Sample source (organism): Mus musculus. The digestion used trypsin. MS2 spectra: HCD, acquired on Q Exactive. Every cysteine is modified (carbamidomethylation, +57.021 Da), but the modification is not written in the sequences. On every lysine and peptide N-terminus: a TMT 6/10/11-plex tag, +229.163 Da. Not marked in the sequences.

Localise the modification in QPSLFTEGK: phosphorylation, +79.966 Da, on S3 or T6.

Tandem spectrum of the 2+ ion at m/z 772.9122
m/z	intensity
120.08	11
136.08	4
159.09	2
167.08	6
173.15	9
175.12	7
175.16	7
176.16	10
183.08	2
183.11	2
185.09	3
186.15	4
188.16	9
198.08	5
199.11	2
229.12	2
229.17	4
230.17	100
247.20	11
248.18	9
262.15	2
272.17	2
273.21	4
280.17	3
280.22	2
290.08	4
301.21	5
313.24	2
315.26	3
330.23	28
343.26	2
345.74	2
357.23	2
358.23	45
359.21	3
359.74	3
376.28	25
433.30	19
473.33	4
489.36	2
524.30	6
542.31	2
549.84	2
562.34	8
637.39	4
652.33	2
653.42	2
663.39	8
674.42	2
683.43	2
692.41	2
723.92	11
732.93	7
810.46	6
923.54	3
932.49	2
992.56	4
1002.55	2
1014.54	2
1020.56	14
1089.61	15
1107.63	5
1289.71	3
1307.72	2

Supporting ion data: y4 at 663.39, y5 at 810.46 and y6 at 923.54. Fit: S3, not T6. S3 is the modified position, so the peptide reads QPS[Phospho]LFTEGK.

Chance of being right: 99%
Assigned peaks: 230.17 cleaved tag; 358.23 b1; 330.23 a1; 376.28 y1; 433.30 y2; 1089.61 y8-H3PO4; 723.92 prec-H3PO4++; 120.08 immonium F; 663.39 y4; 562.34 y3; 524.30 b3-H3PO4; 810.46 y5; 637.39 b4-H3PO4; 992.56 y7-H3PO4; 923.54 y6; 1014.54 b7-H3PO4